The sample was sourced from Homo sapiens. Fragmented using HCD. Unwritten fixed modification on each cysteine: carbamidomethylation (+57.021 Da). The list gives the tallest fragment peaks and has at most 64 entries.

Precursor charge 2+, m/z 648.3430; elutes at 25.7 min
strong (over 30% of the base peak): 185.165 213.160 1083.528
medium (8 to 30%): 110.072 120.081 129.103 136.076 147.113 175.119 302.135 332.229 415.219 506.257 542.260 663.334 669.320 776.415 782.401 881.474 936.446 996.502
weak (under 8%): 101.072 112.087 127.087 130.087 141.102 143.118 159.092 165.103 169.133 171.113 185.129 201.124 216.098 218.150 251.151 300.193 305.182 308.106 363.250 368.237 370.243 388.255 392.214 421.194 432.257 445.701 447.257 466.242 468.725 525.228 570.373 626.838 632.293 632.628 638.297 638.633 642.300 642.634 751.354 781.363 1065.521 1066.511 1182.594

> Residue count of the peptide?
The peptide has 12 residues.

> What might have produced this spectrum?
LVSDVLYNSSAK
Match confidence: firm, 99%

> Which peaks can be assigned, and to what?
129.10 = y(1)-H2O | 130.09 = y(1)-NH3 | 136.08 = imm Y | 147.11 = y(1) | 185.17 = a(2) | 201.12 = y(2)-NH3 | 213.16 = b(2) | 218.15 = y(2) | 300.19 = b(3) | 302.14 = int VSD | 305.18 = y(3) | 392.21 = y(4) | 415.22 = b(4) | 506.26 = y(5) | 669.32 = y(6) | 782.40 = y(7) | 881.47 = y(8) | 996.50 = y(9) | 1065.52 = y(10)-H2O | 1066.51 = y(10)-NH3 | 1083.53 = y(10) | 1182.59 = y(11)

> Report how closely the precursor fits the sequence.
The theoretical m/z is 648.3457, which gives an error of -4.2 ppm.

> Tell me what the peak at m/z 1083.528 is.
m/z 1083.528 is due to y(10), that is, the last 10 residues (SDVLYNSSAK), charge 1+.

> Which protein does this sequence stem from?
U2 snRNP-associated SURP motif-containing protein (U2SURP, O15042), residues 597 to 608.

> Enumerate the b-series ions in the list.
b2, b3 and b4.